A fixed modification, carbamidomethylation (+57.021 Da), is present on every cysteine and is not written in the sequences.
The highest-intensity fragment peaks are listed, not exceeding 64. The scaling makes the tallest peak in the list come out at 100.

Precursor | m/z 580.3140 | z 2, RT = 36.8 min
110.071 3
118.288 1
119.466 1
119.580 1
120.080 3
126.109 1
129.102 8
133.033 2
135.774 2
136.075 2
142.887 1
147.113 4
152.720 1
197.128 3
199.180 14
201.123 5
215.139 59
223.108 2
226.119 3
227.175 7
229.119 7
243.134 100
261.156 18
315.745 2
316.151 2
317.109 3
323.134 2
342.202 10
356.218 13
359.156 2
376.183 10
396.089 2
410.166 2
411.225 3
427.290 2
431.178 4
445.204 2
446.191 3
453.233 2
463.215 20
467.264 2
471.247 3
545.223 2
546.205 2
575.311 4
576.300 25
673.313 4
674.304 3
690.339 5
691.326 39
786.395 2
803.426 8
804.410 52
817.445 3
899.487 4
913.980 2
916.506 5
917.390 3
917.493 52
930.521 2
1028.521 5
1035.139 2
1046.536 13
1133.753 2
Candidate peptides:
1) LEILDLSN(deam)NK	likely
2) LEILDLSNN(deam)K	long shot
The fragments leave the site open.
Organism: Flavobacterium johnsoniae; Precursor neutral mass: 1158.613 Da
Fragment assignments (first sequence): 129.102 = y1-H2O; 147.113 = y1; 199.180 = IL-CO internal; 201.123 = LS internal; 215.139 = a2; 227.175 = IL internal; 229.119 = LD internal; 243.134 = b2; 261.156 = y2; 316.151 = DLS internal; 317.109 = SN(deam)N internal; 342.202 = ILD internal; 356.218 = b3; 359.156 = y3-NH3; 376.183 = y3; 431.178 = DLSN(deam) internal; 445.204 = y4-H2O; 446.191 = y4-NH3; 463.215 = y4; 471.247 = EILD internal; 576.300 = y5; 673.313 = y6-H2O; 674.304 = y6-NH3; 691.326 = y6; 786.395 = y7-H2O; 804.410 = y7; 917.493 = y8; 1028.521 = y9-H2O; 1046.536 = y9

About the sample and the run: Taxonomy: Flavobacterium johnsoniae UW101. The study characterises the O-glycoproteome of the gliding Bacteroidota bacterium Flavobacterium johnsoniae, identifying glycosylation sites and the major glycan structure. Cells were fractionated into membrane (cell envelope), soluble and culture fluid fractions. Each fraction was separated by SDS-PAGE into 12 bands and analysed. Sample conditions: strain: UW101; extract: SDS-PAGE gel bands, trypsin digest. The sample was digested using trypsin. The instrument used was Orbitrap Fusion Lumos.